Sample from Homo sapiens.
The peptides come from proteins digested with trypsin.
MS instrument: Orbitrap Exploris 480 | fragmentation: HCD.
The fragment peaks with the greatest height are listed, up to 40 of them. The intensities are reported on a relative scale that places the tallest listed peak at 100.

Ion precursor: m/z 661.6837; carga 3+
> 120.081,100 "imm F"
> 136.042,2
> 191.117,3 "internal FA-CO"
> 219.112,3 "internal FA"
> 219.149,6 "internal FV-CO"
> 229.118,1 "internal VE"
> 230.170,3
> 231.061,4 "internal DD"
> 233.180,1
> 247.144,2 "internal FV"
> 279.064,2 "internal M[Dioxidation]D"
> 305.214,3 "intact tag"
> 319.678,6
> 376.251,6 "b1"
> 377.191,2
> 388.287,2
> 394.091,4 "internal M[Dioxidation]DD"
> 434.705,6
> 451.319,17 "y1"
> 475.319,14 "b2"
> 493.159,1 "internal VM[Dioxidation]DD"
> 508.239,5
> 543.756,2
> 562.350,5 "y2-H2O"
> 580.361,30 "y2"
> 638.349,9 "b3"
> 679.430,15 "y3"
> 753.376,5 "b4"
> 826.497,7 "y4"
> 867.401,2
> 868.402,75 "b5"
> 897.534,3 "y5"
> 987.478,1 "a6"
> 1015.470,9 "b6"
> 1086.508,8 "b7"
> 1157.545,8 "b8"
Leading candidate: [TMTpro]-AVM[Dioxidation]DDFAAFVEK[TMTpro] [high]
PTMs: a TMTpro tag on the N-terminus, dioxidation on M3 and a TMTpro tag on K12; Monoisotopic mass: 1982.0316 Da; Mass error: -1.2 ppm; Intensity explained: 92%; Protein's organism: Homo sapiens; Measured neutral mass: 1982.029 Da; Order not shown by the fragments: none